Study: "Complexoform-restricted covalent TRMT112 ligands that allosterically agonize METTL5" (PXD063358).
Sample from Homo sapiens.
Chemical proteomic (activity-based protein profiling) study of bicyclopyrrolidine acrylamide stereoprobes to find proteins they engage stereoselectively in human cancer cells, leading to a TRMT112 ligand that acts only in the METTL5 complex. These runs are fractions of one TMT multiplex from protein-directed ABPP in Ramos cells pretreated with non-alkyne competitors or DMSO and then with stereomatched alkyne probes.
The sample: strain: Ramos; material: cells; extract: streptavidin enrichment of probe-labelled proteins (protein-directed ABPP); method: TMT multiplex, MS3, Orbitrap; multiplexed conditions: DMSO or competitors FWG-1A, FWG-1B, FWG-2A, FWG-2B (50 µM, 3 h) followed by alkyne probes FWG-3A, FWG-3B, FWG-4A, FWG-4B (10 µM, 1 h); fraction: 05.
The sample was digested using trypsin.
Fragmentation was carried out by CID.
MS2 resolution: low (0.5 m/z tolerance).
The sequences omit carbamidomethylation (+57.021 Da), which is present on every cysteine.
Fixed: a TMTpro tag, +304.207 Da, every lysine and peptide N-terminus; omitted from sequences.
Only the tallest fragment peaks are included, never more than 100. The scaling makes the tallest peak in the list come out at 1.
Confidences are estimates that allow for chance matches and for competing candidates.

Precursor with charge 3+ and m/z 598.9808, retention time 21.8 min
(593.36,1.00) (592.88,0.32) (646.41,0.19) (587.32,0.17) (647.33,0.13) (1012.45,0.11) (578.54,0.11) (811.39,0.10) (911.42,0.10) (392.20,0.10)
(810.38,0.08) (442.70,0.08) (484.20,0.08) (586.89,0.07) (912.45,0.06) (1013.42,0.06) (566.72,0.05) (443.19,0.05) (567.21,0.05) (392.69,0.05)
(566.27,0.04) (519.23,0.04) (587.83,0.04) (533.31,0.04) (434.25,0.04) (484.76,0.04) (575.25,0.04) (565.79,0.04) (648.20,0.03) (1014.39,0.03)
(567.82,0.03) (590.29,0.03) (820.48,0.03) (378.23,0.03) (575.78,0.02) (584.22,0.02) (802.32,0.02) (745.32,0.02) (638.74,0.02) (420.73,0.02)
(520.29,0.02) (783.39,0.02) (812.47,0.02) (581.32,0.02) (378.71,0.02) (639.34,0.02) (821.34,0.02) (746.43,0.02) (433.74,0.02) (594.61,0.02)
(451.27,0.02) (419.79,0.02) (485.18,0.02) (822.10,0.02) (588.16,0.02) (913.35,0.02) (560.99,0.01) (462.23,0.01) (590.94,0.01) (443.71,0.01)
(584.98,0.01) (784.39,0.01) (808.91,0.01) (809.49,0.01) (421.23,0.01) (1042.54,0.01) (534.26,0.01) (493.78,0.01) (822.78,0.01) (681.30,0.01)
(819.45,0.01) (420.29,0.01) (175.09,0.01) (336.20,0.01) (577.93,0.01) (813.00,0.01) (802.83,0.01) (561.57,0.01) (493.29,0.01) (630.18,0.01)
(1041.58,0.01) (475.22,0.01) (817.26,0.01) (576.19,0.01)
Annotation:
- y4, 519.23
- y5 +Q, 647.33
- y6 +Y, 810.38
- y7 +T, 911.42
- y8 +T, 1012.45
- b1 +E, 434.25
- b2 +V, 533.31
- b3 +L, 646.41
- b4 +H, 783.39
- b4++, 392.20
- b11++, 811.39
- prec-H2O+++, 593.36
- b2 M+1, 534.26
- y5 M+1, 648.20
- y7 M+1, 912.45
- y8 M+1, 1013.42
Suggested sequence: EVLHTTYQSQER
Estimated confidence: high
Molecular formula: C71[13C]7H124N20[15N]2O26 | Calculated monoisotopic mass: 1793.9233 Da | Mass error: -1.5 ppm | Matched intensity: 51% | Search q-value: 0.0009 | Source protein: Nuclear prelamin A recognition factor (NARF, Q9UHQ1) | Residues the ladder does not order: S9-E11